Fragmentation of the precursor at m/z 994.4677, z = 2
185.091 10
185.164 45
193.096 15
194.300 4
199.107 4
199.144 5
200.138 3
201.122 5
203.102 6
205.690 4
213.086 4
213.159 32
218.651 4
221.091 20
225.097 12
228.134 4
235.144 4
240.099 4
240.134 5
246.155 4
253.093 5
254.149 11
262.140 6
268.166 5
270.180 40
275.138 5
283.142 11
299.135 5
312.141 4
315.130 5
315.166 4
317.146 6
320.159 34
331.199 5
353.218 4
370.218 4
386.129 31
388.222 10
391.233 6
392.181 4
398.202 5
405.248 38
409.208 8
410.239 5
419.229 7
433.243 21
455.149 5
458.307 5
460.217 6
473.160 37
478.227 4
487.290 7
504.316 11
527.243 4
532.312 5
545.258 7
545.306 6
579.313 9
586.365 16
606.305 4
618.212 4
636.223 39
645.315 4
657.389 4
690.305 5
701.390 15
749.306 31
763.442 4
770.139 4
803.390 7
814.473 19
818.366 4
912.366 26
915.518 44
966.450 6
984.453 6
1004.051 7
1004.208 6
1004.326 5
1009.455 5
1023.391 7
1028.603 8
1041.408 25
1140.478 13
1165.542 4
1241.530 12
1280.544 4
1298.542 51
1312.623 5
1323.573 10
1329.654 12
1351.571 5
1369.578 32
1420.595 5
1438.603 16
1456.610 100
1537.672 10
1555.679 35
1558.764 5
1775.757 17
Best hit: LVGYVSAGTVEYLYSHDD (confidence 0.99)
Modified residues: none; Formula: C90H130N20O31; Theoretical neutral mass: 1986.9211 Da; Explained intensity: 66%; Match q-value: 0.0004; Protein match: Acetyl-CoA carboxylase (ACC1, Q00955); Stretches of unproven order: L1-V2, H16-D18
Fragment matches:
y3 +HDD 386.13
y4 +S 473.16
y5 +Y 636.22
y6 +L 749.31
y7 +Y 912.37
y8 +E 1041.41
y9 +V 1140.48
y10 +T 1241.53
y11 +G 1298.54
y12 +A 1369.58
y13 +S 1456.61
y14 +V 1555.68
y16 +GY 1775.76
b2 +LV 213.16
b3 +G 270.18
b4 +Y 433.24
b5 +V 532.31
y4-H2O 455.15
y5-H2O 618.21
y8-H2O 1023.39
y11-H2O 1280.54
y12-H2O 1351.57
y13-H2O 1438.60
y14-H2O 1537.67
a2 185.16
a4 405.25
a5 504.32
internal GY-CO 193.10
internal TV 201.12
internal GY 221.09
internal SH 225.10
internal HD 253.09
internal VSAG 315.17
internal SAGT 317.15
internal VGY 320.16
internal VEY 392.18
internal VGYV 419.23
internal YLYS 527.24

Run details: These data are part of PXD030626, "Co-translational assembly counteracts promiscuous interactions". The sample originates from Saccharomyces cerevisiae. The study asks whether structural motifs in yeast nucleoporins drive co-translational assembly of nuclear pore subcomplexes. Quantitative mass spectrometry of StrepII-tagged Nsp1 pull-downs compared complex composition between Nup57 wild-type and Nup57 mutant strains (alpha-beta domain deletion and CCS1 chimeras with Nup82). Conditions of this sample: material: affinity pull-down eluate. The protease used was trypsin. Spectrometer: Orbitrap Fusion Lumos. The software merged each recognised isotope cluster into one peak at charge 1.